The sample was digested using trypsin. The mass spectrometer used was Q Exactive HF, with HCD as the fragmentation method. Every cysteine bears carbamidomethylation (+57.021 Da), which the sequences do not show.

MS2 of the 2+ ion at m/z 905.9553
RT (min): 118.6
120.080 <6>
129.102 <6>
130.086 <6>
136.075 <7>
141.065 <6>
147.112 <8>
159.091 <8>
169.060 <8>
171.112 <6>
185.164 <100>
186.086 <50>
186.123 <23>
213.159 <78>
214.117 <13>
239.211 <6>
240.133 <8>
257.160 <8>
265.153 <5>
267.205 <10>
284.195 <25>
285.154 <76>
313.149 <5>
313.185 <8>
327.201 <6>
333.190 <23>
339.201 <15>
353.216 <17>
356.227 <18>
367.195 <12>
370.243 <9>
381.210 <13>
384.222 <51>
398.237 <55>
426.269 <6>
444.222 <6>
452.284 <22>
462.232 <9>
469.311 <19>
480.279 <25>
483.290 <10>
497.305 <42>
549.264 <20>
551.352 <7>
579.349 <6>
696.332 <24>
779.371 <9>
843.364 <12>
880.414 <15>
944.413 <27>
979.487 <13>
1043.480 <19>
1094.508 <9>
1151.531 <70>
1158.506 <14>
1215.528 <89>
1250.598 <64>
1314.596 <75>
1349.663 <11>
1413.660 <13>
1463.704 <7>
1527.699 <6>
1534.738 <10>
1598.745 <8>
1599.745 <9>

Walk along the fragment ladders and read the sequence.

The precursor at m/z 905.9553 with charge 2+ has a neutral mass of 1809.896 Da.

y ions in order from the C-terminus, measured from water plus a proton (19.018):
y1 147.112: +128.094 = K
y2 333.190: +186.078 = W
y3 462.232: +129.042 = E
y4 549.264: +87.032 = S
y5 696.332: +147.068 = F
y6 843.364: +147.032 = M(+15.99)
y7 944.413: +101.049 = T
y8 1043.480: +99.067 = V
y9 1158.506: +115.026 = D
y10 1215.528: +57.022 = G
y11 1314.596: +99.068 = V
y12 1413.660: +99.064 = V
y13 1527.699: +114.039 = N
y14 1598.745: +71.046 = A
Delta (MH+ - last y): 212.16 = possibly L/I + V

Starting from a proton (1.007), the b series reads from the N-terminus:
b2 213.159: +212.152 = possibly L/I + V
b3 284.195: +71.036 = A
b4 398.237: +114.042 = N
b5 497.305: +99.068 = V
b ion 1349.663: +852.358 = an open gap
Subtract the last b ion from the whole peptide (MH+, less water): 443.23 = an open gap

These singly charged ions give only part of the sequence: [212.152]ANVVGDVTM(ox)FSEWK.

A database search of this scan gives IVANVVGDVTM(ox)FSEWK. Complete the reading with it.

212.152 Da is IV, whose residues add up to 212.152.
The peptide's calculated mass is 1809.897 Da.

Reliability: 99%
Matched peaks: [(147.112, "y1"), (333.190, "y2"), (462.232, "y3"), (549.264, "y4"), (696.332, "y5"), (843.364, "y6"), (944.413, "y7"), (1043.480, "y8"), (1158.506, "y9"), (1215.528, "y10"), (1314.596, "y11"), (1413.660, "y12"), (1527.699, "y13"), (1598.745, "y14"), (213.159, "b2"), (284.195, "b3"), (398.237, "b4"), (497.305, "b5"), (1349.663, "b13"), (129.102, "y1-H2O"), (130.086, "y1-NH3"), (444.222, "y3-H2O"), (779.371, "y6-CH4SO"), (880.414, "y7-CH4SO"), (979.487, "y8-CH4SO"), (1094.508, "y9-CH4SO"), (1151.531, "y10-CH4SO"), (1250.598, "y11-CH4SO"), (1463.704, "y13-CH4SO"), (1534.738, "y14-CH4SO"), (381.210, "b4-NH3"), (480.279, "b5-NH3"), (579.349, "b6-NH3"), (185.164, "a2"), (370.243, "a4"), (469.311, "a5"), (171.112, "int. VA"), (186.086, "int. AN"), (186.123, "int. NV-CO"), (214.117, "int. NV"), (285.154, "int. VAN"), (313.185, "int. NVV"), (384.222, "int. VANV"), (120.080, "Imm-F"), (159.091, "Imm-W"), (1599.745, "y14 13C")]